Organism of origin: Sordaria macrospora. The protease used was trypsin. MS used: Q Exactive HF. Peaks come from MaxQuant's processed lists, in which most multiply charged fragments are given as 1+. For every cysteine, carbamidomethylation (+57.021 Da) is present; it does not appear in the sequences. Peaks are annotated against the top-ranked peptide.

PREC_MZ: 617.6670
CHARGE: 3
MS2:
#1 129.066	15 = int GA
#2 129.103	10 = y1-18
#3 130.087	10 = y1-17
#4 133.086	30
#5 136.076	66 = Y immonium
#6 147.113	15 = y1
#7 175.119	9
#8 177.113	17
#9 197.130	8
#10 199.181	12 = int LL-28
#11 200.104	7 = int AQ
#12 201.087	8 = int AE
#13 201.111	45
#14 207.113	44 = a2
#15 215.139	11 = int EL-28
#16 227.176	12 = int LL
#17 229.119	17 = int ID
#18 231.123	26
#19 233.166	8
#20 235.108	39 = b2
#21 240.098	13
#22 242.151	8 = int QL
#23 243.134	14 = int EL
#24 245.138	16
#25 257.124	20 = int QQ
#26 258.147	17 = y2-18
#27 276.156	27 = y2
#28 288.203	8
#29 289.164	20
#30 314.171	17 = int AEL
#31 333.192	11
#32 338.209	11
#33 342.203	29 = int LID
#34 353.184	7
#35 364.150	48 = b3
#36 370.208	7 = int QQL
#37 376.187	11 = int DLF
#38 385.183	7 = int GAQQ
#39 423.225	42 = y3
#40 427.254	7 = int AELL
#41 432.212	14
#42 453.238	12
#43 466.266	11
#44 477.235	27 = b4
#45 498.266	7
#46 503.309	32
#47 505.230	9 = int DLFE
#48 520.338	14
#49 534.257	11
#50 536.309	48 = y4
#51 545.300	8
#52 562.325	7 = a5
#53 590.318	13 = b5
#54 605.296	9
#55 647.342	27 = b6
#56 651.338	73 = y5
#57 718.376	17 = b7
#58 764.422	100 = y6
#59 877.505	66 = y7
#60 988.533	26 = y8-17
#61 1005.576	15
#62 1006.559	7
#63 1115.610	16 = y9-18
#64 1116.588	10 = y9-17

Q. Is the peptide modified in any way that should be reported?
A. No, there is none to report.

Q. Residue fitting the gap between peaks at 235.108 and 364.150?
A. Observed 129.042, residue mass 129.043, matched to glutamate (E).

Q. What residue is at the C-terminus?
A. K, that is, lysine.

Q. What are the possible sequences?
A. YAELLGAQQLIDLFEK
Confidence: 99%

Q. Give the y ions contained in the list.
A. y1, y2, y3, y4, y5, y6 and y7.